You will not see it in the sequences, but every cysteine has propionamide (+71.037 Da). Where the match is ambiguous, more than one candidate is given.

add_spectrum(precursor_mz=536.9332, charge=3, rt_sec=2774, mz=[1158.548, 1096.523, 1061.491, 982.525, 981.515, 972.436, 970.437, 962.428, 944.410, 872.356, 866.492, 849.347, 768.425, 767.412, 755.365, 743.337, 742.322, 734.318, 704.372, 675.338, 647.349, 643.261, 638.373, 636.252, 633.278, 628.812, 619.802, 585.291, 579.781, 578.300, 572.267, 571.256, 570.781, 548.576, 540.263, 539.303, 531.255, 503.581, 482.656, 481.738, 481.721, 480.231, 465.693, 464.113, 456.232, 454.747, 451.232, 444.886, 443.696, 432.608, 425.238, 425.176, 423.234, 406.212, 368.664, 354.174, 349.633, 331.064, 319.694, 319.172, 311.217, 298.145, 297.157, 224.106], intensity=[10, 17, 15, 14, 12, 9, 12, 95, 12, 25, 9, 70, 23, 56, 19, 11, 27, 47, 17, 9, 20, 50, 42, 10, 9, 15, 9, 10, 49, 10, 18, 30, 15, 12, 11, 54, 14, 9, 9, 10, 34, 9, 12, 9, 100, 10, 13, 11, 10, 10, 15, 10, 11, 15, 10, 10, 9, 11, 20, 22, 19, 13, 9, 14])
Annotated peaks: 319.172: y3, 456.232: y4, 571.256: y5, 734.318: y6, 849.347: y7, 425.176: y7 2+, 962.428: y8, 481.721: y8 2+, 1061.491: y9, 531.255: y9 2+, 1158.548: y10, 579.781: y10 2+, 224.106: b3, 451.232: b5, 647.349: b7, 944.410: y8-H2O, 570.781: y10-H2O 2+, 423.234: a5, 297.157: int(S(-h2o)LN), 425.238: int(PVLD)
ID: GPS(-h2o)LNPVLDYDHGSR [medium, 80%]; something unlisted [very low, 20%]
Observed mass: 1607.778 Da

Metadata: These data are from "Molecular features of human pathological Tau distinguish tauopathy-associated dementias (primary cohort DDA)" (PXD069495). Derived from Homo sapiens. Sample details: material: cerebral cortex; clinical group: chronic traumatic encephalopathy; extract: sarkosyl-insoluble fraction. Enzyme: trypsin. Instrument of acquisition: timsTOF Pro.